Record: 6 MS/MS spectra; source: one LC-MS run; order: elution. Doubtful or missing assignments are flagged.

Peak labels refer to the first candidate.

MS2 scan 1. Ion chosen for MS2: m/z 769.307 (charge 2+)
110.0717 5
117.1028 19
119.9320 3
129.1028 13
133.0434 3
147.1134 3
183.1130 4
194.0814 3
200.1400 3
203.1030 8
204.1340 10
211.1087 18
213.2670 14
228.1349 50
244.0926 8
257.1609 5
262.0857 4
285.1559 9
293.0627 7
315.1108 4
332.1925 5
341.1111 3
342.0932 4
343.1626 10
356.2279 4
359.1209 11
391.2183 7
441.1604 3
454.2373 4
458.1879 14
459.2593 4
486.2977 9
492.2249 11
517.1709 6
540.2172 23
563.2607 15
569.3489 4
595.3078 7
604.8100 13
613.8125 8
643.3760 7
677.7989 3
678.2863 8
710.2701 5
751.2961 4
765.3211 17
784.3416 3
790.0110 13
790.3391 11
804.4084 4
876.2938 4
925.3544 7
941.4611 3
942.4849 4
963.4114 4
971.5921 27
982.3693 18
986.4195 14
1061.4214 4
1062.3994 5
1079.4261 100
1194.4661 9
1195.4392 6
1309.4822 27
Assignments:
147.1134: y1
204.1340: y2
332.1925: y3
492.2249: y4
563.2607: y5
678.2863: y6
765.3211: y7
925.3544: y8
982.3693: y9
1079.4261: y10
540.2172: y10^2
1194.4661: y11
1309.4822: y12
228.1349: b2
343.1626: b3
458.1879: b4
129.1028: y1-H2O
1061.4214: y10-H2O
1062.3994: y10-NH3
710.2701: y13-H2O^2
211.1087: b2-NH3
441.1604: b4-NH3
200.1400: a2
244.0926: int QD
315.1108: int PGC[+57.0215]
359.1209: int QDD
517.1709: int PGC[+57.0215]SD
133.0434: Imm-C(cam)
Match: VQDDPGC[+57.0215]SDAC[+57.0215]QGK at M+1 99%
Share of listed intensity explained: 62% | Bonds covered: 12 of 13

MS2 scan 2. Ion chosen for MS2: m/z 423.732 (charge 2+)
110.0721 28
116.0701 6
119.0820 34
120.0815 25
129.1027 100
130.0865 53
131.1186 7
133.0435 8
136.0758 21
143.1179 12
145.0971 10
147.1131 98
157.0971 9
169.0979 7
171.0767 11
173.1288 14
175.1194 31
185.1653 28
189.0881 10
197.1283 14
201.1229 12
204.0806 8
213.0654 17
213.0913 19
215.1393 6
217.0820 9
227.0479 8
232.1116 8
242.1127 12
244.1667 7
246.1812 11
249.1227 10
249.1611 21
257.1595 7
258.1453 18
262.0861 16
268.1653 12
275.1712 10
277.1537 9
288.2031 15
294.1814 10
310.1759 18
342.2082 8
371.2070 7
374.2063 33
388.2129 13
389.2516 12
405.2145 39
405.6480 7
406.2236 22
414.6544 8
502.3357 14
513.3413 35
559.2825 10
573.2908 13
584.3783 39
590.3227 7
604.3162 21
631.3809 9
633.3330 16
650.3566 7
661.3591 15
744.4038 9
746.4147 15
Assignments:
147.1131: y1
246.1812: y2
513.3413: y5
584.3783: y6
744.4038: y7
262.0861: b2
129.1027: y1-H2O
130.0865: y1-NH3
268.1653: int PGL
133.0435: Imm-C(cam)
Match: TC[+57.0215]APGLVK at M+1 99%
Share of listed intensity explained: 33% | Bonds covered: 5 of 7

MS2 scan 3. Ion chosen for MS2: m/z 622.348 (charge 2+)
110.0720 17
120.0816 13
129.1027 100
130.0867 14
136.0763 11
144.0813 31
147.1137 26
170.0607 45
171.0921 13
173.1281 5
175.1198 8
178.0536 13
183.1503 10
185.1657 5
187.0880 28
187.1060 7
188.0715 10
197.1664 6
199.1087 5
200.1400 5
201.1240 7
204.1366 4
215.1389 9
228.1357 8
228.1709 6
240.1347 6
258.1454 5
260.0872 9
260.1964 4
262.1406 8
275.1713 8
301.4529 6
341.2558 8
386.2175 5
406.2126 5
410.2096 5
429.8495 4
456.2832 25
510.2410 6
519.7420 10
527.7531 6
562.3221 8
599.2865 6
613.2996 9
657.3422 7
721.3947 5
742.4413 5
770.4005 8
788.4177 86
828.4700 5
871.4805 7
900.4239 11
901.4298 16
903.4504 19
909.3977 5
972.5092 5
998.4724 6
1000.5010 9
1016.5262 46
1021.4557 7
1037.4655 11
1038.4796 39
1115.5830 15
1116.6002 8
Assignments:
147.1137: y1
260.1964: y2
562.3221: y6
788.4177: y8
903.4504: y9
1016.5262: y10
1115.5830: y11
228.1709: b2
341.2558: b3
456.2832: b4
129.1027: y1-H2O
130.0867: y1-NH3
770.4005: y8-H2O
721.3947: b7-H2O
240.1347: int GSI-H2O
258.1454: int GSI
Match: KVLDPEGTGSIK 99%
Share of listed intensity explained: 44% | Bonds covered: 7 of 11 | Cleavage: one end was not made by the enzyme

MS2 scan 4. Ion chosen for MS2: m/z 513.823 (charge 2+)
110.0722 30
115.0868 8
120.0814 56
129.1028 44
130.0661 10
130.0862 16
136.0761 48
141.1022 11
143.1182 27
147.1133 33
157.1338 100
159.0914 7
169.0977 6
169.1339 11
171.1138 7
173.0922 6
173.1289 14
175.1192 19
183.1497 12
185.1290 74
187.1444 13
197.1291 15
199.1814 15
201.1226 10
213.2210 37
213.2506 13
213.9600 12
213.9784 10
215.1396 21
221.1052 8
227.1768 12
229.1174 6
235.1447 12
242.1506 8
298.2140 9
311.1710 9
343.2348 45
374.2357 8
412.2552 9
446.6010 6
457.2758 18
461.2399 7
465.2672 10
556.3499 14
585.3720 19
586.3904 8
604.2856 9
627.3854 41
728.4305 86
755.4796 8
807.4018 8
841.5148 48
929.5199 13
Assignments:
147.1133: y1
343.2348: y3
457.2758: y4
556.3499: y5
627.3854: y6
728.4305: y7
841.5148: y8
185.1290: b2
298.2140: b3
129.1028: y1-H2O
130.0862: y1-NH3
412.2552: y8-H2O^2
157.1338: a2
143.1182: int AV-CO
169.1339: int PV-CO
171.1138: int AV
173.0922: int TA
187.1444: int LT-CO
197.1291: int PV
199.1814: int LL-CO
215.1396: int LT
227.1768: int LL
311.1710: int VNP
Match: ALLTAVNPVK at M+1 99%
Share of listed intensity explained: 61% | Bonds covered: 7 of 9

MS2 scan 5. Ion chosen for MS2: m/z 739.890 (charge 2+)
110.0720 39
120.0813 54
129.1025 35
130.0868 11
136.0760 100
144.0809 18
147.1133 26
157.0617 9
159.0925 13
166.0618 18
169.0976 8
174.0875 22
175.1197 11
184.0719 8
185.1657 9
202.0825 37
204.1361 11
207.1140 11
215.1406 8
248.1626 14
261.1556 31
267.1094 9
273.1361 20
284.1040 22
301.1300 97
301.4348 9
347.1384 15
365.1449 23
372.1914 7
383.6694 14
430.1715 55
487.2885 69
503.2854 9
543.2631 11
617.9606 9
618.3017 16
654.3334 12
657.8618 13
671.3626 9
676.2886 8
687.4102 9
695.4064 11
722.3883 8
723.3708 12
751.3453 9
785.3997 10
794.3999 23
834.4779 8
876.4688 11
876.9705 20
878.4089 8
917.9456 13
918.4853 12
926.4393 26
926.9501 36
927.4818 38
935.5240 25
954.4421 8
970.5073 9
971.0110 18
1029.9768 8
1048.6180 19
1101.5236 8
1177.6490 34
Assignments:
147.1133: y1
248.1626: y2
487.2885: y5
687.4102: y7
834.4779: y8
935.5240: y9
1048.6180: y10
1177.6490: y11
657.8618: y12^2
301.1300: b2
430.1715: b3
543.2631: b4
878.4089: b7
129.1025: y1-H2O
130.0868: y1-NH3
918.4853: y9-NH3
273.1361: a2
169.0976: int PA
215.1406: int IT
267.1094: int HE
110.0720: Imm-H
120.0813: Imm-F
136.0760: Imm-Y
Match: YHEITFSIPAATK at M+1 99%
Share of listed intensity explained: 53% | Bonds covered: 10 of 12

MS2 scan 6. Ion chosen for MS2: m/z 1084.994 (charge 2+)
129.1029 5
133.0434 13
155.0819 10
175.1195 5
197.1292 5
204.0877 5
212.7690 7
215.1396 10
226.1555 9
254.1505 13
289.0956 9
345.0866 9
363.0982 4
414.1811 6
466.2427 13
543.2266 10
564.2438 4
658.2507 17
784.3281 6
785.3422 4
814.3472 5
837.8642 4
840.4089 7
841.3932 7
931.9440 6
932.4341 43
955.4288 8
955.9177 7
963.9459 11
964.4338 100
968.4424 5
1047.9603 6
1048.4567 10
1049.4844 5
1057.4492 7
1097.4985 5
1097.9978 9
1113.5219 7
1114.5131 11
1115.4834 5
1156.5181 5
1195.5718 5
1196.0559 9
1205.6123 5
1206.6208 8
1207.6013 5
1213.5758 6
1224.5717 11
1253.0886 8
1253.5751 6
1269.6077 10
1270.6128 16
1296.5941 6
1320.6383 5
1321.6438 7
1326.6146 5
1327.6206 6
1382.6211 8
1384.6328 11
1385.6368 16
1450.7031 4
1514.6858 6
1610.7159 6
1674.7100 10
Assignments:
175.1195: y1
466.2427: y4
841.3932: y7
1114.5131: y9
1213.5758: y10
1270.6128: y11
1384.6328: y12
963.9459: y17^2
785.3422: b7
1195.5718: y10-H2O
1253.5751: y11-NH3
1320.6383: y12-CH4SO
955.4288: y17-NH3^2
215.1396: a2
133.0434: Imm-C(cam)
1321.6438: y12-CH4SO 13C
1385.6368: y12 13C
Match: EIPGVC[+57.0215]ENGVC[+57.0215]IN[+0.9840]M[+15.9949]IGSFR 75%; else EIPGVC[+57.0215]EN[+0.9840]GVC[+57.0215]INM[+15.9949]IGSFR 5%

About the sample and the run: Derived from Danio rerio. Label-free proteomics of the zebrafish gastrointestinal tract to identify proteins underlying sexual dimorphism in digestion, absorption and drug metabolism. Conditions of this sample: material: gastrointestinal tract. Proteins were digested with trypsin. The fragmentation method was HCD, and the measurements were made on Q Exactive HF.